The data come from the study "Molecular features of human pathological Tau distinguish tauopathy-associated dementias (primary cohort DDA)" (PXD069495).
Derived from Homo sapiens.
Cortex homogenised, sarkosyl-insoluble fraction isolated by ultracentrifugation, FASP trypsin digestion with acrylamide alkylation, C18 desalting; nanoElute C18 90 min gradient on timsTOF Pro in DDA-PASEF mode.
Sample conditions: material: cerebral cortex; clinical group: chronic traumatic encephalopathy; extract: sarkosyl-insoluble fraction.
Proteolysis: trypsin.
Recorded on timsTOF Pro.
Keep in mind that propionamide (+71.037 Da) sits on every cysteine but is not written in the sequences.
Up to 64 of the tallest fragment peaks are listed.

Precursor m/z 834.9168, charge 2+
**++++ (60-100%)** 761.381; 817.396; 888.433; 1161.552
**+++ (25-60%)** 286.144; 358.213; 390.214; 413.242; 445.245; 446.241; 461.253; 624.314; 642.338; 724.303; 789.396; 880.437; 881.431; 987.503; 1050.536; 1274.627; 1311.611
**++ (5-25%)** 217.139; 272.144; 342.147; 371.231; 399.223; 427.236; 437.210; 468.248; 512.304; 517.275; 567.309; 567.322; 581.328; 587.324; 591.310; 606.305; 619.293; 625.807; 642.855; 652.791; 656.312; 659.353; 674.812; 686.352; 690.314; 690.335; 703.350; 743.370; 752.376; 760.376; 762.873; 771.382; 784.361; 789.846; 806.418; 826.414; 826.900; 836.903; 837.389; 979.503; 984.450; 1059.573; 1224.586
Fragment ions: 390.214: y3 +WGK, 461.253: y4 +A, 624.314: y5 +Y, 752.376: y6 +Q, 880.437: y7 +Q, 979.503: y8 +V, 1050.536: y9 +A, 1224.586: y10 +C, 1311.611: y11 +S, 656.312: y11²⁺, 761.381: y13²⁺ +PL, 358.213: b3 +FPL, 445.245: b4 +S, 619.293: b5 +C, 690.335: b6 +A, 789.396: b7 +V, 427.236: b4-H2O, 771.382: b7-H2O, 826.414: precursor-NH3²⁺
Best match: FPLSCAVQQYAWGK 99%
PTMs: only the fixed ones
Theoretical neutral mass: 1667.8130 Da
Precursor error: +3.6 ppm
Intensity explained: 37%
Taxon: Homo sapiens
Neutral mass: 1667.819 Da
Specificity: one end was not made by the enzyme
Residues the ladder does not order: P2-L3, W12-K14